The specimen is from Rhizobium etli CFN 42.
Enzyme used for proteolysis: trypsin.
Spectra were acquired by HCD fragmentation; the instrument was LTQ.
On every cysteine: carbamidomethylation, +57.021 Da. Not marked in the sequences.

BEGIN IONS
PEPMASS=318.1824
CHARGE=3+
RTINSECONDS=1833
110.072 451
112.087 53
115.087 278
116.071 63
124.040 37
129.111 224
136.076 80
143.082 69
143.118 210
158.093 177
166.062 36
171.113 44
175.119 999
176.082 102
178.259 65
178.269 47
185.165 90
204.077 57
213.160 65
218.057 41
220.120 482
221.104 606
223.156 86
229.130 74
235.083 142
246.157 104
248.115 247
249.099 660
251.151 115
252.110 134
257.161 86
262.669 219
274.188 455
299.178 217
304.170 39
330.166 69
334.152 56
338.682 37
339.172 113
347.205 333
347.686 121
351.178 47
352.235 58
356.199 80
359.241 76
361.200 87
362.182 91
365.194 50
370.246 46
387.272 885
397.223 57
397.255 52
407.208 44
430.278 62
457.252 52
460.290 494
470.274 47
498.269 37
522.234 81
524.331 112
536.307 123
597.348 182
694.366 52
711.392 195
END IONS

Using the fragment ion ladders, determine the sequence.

Since the precursor at m/z 318.1824 has charge 3+, its neutral mass is 951.525 Da.

y series, C-terminal residue first, counted from water plus a proton (19.018):
y1 175.119: +156.101 = R
y2 246.157: +71.038 = A
y3 347.205: +101.048 = T
y4 460.290: +113.085 = L/I
y5 597.348: +137.058 = H
y6 711.392: +114.044 = N
Spacing between the final y ion and MH+: 241.14 = a mass that would fit L/I + Q

What the steps support is [241.14 Da]NHLTAR; they leave the rest open. L = Leu or Ile.

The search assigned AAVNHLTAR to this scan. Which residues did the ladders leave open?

AAV accounts for the 241.14 gap (calc. 241.143).
Its calculated mass is 951.525 Da, and the precursor gives 951.525.

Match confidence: 99%
Ions assigned:
* 175.119 = y1
* 246.157 = y2
* 347.205 = y3
* 460.290 = y4
* 597.348 = y5
* 299.178 = y5 2+
* 711.392 = y6
* 143.082 = b2
* 158.093 = y1-NH3
* 229.130 = y2-NH3
* 694.366 = y6-NH3
* 347.686 = y6-NH3 2+
* 397.223 = y7-NH3 2+
* 115.087 = a2
* 351.178 = int(VNH)
* 365.194 = int(NHL)
* 110.072 = immonium H
* 112.087 = immonium R-NH3